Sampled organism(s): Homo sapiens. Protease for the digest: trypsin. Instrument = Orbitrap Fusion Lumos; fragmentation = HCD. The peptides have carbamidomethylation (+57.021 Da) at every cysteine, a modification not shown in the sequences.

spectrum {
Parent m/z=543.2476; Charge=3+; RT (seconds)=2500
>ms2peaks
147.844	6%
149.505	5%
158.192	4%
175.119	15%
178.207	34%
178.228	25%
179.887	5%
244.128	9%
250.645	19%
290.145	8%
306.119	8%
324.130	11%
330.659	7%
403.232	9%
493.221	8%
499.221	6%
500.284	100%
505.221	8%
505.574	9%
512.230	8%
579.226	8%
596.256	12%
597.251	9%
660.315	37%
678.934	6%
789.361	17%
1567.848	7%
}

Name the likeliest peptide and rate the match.
EGHWSK[GG]ECPIDR [99%]

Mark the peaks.
500.284 (y(4)); 660.315 (y(5)); 250.645 (y(4)++); 789.361 (y(6)); 175.119 (y(1)); 324.130 (b(3)); 403.232 (y(3)); 597.251 (b(5)); 290.145 (y(2)); 306.119 (b(3)-H2O); 579.226 (b(5)-H2O); 330.659 (y(5)++)

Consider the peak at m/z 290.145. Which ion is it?
At m/z 290.145 the ion is y(2), which denotes the last 2 residues (DR), charge 1+.

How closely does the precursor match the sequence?
By calculation the m/z is 543.2476, which means an error of +0.1 ppm.

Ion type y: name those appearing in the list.
y1, y2, y3, y4, y5 and y6.